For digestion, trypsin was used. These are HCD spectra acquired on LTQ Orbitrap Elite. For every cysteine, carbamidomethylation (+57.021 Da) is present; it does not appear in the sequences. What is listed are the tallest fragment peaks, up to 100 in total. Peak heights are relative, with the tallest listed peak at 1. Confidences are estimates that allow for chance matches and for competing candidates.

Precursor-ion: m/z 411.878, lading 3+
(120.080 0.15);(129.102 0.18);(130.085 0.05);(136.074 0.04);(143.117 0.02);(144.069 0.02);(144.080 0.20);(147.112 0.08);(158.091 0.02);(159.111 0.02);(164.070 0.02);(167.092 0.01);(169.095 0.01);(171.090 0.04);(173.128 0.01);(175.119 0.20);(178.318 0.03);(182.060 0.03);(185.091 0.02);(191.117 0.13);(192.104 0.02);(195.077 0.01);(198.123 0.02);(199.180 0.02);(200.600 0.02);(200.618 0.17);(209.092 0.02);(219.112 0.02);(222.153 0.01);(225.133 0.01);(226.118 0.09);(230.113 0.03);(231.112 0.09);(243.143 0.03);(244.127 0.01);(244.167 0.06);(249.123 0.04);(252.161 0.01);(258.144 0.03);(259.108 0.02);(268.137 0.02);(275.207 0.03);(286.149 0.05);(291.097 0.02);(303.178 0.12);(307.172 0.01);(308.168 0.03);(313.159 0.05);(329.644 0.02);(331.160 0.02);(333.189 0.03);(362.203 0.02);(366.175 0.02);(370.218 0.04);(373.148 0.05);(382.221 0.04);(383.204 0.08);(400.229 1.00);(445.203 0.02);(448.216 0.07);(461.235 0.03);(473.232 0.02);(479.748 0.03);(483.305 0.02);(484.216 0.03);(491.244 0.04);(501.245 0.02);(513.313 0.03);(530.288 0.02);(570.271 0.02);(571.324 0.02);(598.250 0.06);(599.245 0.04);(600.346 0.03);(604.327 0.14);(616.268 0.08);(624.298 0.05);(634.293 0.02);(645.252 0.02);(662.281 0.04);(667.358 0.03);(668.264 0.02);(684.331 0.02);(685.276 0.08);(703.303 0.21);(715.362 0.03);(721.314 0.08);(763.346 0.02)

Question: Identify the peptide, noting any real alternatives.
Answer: EFNKDSLPQR (99%)

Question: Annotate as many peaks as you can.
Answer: 175.119 y(1), 303.178 y(2), 400.229 y(3), 200.618 y(3)++, 513.313 y(4), 600.346 y(5), 721.314 b(6), 158.091 y(1)-NH3, 286.149 y(2)-NH3, 382.221 y(3)-H2O, 383.204 y(3)-NH3, 192.104 y(3)-NH3++, 259.108 b(2)-H2O, 373.148 b(3)-H2O, 501.245 b(4)-H2O, 616.268 b(5)-H2O, 703.303 b(6)-H2O, 249.123 a(2), 198.123 internal PQ-CO, 226.118 internal PQ, 243.143 internal NK, 244.127 internal KD, 331.160 internal KDS, 445.203 internal NKDS, 120.080 F immonium

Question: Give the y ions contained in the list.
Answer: y1, y2, y3, y4 and y5.

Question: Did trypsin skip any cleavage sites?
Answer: 1 (after K4).